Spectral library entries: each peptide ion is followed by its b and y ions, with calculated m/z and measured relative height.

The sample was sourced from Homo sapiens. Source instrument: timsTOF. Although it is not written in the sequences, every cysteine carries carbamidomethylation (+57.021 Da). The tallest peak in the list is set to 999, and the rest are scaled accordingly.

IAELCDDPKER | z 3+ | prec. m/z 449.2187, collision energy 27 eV
  265.158 -- 597 <y4++>
  314.171 -- 559 <b3>
  322.672 -- 661 <y5++>
  432.257 -- 778 <y3>
  460.201 -- 274 <y7++>
  516.743 -- 323 <y8++>
  529.309 -- 999 <y4>
  581.264 -- 721 <y9++>
  616.782 -- 274 <y10++>
  644.336 -- 240 <y5>
  759.363 -- 244 <y6>
  919.394 -- 451 <y7>
  1032.478 -- 225 <y8>

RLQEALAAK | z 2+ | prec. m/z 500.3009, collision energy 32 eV
  218.150 -- 230 <y2>
  289.187 -- 455 <y3>
  398.251 -- 291 <b3>
  402.271 -- 204 <y4>
  473.308 -- 78 <y5>
  527.294 -- 166 <b4>
  598.331 -- 897 <b5>
  602.351 -- 336 <y6>
  711.415 -- 703 <b6>
  730.409 -- 166 <y7>
  782.452 -- 999 <b7>
  843.493 -- 135 <y8>
  853.489 -- 464 <b8>

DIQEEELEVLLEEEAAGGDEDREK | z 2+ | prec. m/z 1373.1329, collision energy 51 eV
  615.262 -- 742 <b5>
  848.374 -- 485 <y7>
  905.396 -- 571 <y8>
  986.431 -- 628 <b8>
  1047.470 -- 999 <y10>